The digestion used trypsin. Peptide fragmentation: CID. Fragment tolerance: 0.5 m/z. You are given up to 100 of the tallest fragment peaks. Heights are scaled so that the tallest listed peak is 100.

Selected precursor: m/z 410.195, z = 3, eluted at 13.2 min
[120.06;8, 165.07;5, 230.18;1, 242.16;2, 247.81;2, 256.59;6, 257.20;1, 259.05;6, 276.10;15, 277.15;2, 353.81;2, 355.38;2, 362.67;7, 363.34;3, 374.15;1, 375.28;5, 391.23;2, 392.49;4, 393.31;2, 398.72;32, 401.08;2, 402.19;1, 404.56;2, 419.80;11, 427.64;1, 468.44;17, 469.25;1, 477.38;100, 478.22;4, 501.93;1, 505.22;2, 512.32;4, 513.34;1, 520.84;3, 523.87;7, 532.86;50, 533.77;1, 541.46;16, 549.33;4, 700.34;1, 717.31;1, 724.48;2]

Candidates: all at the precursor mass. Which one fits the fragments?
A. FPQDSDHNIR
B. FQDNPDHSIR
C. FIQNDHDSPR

Choice B (FQDNPDHSIR).

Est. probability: 99%
Assigned peaks:
477.38 y8^2
468.44 y8-18^2
541.46 y9^2
276.10 b2
419.80 y7^2
120.06 imm(F)
362.67 y6^2
256.59 y4^2
259.05 b2-17
375.28 y3
512.32 y4
724.48 y6
505.22 b4
391.23 b3
353.81 y6-18^2
513.34 y4 13C
717.31 b6